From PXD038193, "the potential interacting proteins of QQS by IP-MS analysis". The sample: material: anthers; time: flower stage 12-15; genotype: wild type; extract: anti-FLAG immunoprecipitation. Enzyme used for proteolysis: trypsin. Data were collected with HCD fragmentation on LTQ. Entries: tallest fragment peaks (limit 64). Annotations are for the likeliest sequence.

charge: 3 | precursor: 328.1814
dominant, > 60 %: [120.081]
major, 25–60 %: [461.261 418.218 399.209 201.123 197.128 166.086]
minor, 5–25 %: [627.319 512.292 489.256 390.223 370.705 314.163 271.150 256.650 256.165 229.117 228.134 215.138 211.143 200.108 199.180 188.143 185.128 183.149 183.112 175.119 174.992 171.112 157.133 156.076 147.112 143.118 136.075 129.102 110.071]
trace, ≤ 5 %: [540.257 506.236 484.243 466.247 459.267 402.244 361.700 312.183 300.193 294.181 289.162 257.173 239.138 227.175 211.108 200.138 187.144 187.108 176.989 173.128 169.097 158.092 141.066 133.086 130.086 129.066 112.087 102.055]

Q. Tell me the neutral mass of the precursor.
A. Using (m/z − 1.00728) × 3, the mass is 981.522 Da.

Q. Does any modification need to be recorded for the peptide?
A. No, there is none to report.

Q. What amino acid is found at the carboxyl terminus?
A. R, arginine.

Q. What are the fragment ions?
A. y3 399.209, y1 175.119, y4 512.292, y5 627.319, y5(2+) 314.163, Imm-H 110.071, a2 215.138, y4(2+) 256.650, y6(2+) 370.705, y3(2+) 200.108, a1 102.055, Imm-R-NH3 112.087, y6-H2O(2+) 361.700, y1-NH3 158.092

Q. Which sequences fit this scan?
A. ELLDLSHR - 99%

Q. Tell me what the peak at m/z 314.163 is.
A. That's y5(2+) at m/z 314.163, in other words the last 5 residues (DLSHR), charge 2+.

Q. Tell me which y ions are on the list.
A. y1, y3, y4, y5 and y6.

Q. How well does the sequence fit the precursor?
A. The expected m/z is 328.1821, making the error -2.0 ppm.